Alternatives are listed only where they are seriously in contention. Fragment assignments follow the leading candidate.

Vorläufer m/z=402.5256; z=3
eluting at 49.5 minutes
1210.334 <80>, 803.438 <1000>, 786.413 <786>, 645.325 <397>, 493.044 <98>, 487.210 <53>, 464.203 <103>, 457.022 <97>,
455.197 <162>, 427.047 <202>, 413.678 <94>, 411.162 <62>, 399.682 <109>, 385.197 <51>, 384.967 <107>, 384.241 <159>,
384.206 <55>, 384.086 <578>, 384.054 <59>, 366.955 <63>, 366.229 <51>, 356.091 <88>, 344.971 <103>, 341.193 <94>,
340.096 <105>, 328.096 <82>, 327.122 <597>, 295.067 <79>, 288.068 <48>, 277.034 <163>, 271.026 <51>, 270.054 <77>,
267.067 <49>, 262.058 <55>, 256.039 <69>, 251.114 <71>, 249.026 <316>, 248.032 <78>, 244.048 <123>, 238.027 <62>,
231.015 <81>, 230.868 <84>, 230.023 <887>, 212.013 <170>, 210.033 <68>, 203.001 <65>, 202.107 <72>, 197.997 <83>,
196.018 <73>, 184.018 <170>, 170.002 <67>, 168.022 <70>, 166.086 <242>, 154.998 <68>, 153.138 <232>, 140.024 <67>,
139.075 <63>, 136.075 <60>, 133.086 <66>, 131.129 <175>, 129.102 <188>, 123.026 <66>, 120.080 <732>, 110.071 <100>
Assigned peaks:
  166.086 y1 +F
  413.678 b7++
  464.203 b8++ +T
  120.080 b2-H2O++
  455.197 b8-H2O++
  110.071 immonium H
Best hit: KQMEDGHTLF (90%)
Mods: none
Formula: C52H80N14O17S
Error: +0.3 ppm
Intensity explained: 13%
Cleavages seen: 3 of 9
Source protein: E3 ubiquitin-protein ligase UHRF1 (UHRF1, Q96T88)
Protein positions: 50-59
Observed mass: 1204.555 Da

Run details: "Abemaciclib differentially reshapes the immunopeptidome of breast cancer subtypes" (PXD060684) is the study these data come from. Species sampled: Homo sapiens. The peptides went into the measurement without being digested by a protease. MS used: LTQ FT.